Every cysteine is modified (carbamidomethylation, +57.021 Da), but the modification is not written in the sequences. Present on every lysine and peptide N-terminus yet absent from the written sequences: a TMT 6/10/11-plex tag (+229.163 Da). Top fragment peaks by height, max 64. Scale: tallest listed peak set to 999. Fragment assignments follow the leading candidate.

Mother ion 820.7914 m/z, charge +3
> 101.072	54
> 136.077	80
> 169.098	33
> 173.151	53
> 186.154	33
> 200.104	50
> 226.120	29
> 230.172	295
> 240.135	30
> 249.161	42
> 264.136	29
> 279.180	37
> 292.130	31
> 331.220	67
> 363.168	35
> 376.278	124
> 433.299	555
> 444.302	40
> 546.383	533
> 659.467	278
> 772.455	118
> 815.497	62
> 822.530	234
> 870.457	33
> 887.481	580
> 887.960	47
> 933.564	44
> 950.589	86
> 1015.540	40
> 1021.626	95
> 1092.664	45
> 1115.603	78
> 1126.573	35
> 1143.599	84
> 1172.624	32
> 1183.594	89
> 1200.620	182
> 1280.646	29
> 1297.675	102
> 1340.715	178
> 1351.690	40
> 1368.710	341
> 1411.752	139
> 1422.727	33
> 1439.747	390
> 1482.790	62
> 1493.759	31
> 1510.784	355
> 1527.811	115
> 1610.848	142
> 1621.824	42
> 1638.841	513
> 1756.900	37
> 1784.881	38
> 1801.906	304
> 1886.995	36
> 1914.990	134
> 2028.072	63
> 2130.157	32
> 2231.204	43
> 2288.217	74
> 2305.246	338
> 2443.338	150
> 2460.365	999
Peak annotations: 101.072 is immonium Q | 136.077 is immonium Y | 169.098 is internal PA | 200.104 is internal AQ | 226.120 is internal GPA | 230.172 is whole tag | 240.135 is internal PAA | 264.136 is internal QY-CO | 292.130 is internal QY | 331.220 is b1 | 363.168 is internal AQY | 376.278 is y1 | 433.299 is y2 | 444.302 is b2 | 546.383 is y3 | 659.467 is y4 | 772.455 is b5 | 822.530 is y5 | 870.457 is b6-NH3 | 887.481 is b6 | 933.564 is y6-NH3 | 950.589 is y6 | 1015.540 is b7 | 1021.626 is y7 | 1092.664 is y8 | 1115.603 is a8 | 1126.573 is b8-NH3 | 1143.599 is b8 | 1172.624 is a9 | 1183.594 is b9-NH3 | 1200.620 is b9 | 1280.646 is b10-NH3 | 1297.675 is b10 | 1340.715 is a11 | 1351.690 is b11-NH3 | 1368.710 is b11 | 1411.752 is a12 | 1422.727 is b12-NH3 | 1439.747 is b12 | 1482.790 is a13 | 1493.759 is b13-NH3 | 1510.784 is b13 | 1610.848 is a14 | 1621.824 is b14-NH3 | 1638.841 is b14 | 1784.881 is b15-NH3 | 1801.906 is b15 | 1886.995 is a16 | 1914.990 is b16 | 2028.072 is b17 | 2130.157 is y18 | 2460.365 is p
What it could be:
  TIGRDDQQGPAAAQYIIGK, 0.99
Modified residues: only the fixed ones
Chemical formula: C102[13C]8H180N28[15N]2O33
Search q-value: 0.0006
Protein: ABC-type transporter, periplasmic component: HAAT family (livK1, Q0K8G3)
Protein positions: 142-160
Protein's organism: Cupriavidus necator
Measured neutral mass: 2459.352 Da
Residues the ladder does not order: G3-D5

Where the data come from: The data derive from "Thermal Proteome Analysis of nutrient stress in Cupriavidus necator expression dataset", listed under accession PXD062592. This one is from Cupriavidus necator H16. The sample: strain: H16; material: cells. Protease for the digest: trypsin. Note that the instrument was Q Exactive. Note that fragments of known charge are reported as if singly charged.